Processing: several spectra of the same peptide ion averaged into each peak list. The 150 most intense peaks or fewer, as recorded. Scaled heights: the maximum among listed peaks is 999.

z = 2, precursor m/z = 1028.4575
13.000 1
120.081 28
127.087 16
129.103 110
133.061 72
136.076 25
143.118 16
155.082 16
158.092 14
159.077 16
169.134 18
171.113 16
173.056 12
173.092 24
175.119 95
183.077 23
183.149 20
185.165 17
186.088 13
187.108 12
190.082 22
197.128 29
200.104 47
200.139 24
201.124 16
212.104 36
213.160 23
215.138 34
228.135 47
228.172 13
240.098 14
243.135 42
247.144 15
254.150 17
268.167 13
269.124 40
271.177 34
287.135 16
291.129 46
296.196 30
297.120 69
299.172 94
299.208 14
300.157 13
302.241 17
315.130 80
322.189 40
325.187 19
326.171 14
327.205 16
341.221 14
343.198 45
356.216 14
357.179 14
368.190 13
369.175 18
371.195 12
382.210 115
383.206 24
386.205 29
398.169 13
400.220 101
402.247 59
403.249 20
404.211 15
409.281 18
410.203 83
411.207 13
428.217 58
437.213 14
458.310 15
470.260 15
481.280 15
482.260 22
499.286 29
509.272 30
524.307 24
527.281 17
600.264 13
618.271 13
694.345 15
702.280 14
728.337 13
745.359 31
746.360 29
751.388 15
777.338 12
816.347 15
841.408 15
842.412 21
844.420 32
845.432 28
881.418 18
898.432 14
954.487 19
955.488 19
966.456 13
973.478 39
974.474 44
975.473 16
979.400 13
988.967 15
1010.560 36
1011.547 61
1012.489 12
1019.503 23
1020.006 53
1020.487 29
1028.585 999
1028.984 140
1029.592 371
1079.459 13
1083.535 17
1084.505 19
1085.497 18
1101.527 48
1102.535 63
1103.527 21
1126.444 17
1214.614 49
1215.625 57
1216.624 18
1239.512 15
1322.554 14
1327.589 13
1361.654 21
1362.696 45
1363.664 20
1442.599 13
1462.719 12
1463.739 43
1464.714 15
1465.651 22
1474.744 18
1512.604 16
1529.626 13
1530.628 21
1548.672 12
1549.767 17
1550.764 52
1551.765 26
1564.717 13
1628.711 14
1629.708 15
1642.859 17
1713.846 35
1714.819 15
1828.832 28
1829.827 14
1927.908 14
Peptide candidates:
1. EAGGIVSDFTGGHNYM[+15.9949]LTGN - 0.90
Elemental formula: C87H130N24O32S
Bond coverage: 10 of 19
Source protein: Nus factor SuhB (suhB, P0ADG4)
Position in protein: 222-241
Protein's organism: Escherichia coli
Order not shown by the fragments: E1-G4, F9-T10, G11-M16
Peak labels: a5 = 400.22, b5-H2O = 410.20, b4 = 315.13, y1 = 133.06, b4-H2O = 297.12, b5 = 428.22, y3 = 291.13, b6-H2O = 509.27, y4-H2O = 386.21, a6 = 499.29, imm. F = 120.08, imm. Y = 136.08, a2 = 173.09, b2-H2O = 183.08, y2 = 190.08, y14-CH4SO = 1465.65, y14 iso1 = 1530.63, b6 = 527.28, a4 = 287.14, y14-NH3 = 1512.60, y4 = 404.21, y15 iso1 = 1629.71, y15 = 1628.71, b3-H2O = 240.10, y14 = 1529.63, y12 = 1327.59, y10 = 1079.46, y13 = 1442.60, y15-CH4SO = 1564.72, b5-H2O iso1 = 411.21, y2-NH3 = 173.06

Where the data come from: The sample analysed here came from Escherichia coli. The fragments were produced by HCD.